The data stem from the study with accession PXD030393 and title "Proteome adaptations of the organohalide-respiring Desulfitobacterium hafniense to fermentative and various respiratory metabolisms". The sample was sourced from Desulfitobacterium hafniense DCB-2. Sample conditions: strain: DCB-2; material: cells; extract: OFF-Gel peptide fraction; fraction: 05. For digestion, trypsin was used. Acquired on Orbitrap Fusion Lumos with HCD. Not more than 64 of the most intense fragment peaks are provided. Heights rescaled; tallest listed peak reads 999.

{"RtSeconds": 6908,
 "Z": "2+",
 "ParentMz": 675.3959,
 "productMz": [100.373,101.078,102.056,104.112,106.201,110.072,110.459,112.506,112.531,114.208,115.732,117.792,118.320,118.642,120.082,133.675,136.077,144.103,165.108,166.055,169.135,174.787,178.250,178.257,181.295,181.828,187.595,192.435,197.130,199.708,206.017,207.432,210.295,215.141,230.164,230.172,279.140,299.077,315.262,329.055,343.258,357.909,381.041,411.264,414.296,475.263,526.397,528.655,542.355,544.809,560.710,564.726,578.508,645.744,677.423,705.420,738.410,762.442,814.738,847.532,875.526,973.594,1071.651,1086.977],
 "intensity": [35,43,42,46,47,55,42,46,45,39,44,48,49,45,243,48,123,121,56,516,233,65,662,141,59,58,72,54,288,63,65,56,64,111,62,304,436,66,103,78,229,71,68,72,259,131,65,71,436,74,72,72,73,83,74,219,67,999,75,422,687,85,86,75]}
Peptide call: (+229.16)-LAQYGLPVLM(+15.99), 99%
Chemical formula: C60[13C]4H105N12[15N]O16S
Share of listed intensity explained: 62%
Cleavages seen: 8 of 9
Peptide ends: one end was not made by the enzyme
Fragment assignments:
762.442 → b5
875.526 → b6
166.055 → y1
279.140 → y2
542.355 → b3
847.532 → a6
230.172 → whole tag
197.130 → int PV
414.296 → b2
169.135 → int PV-CO
343.258 → b1
705.420 → b4
475.263 → y4
136.077 → imm Y
215.141 → y2-CH4SO
315.262 → a1
1071.651 → b8
677.423 → a4
411.264 → y4-CH4SO
102.056 → y1-CH4SO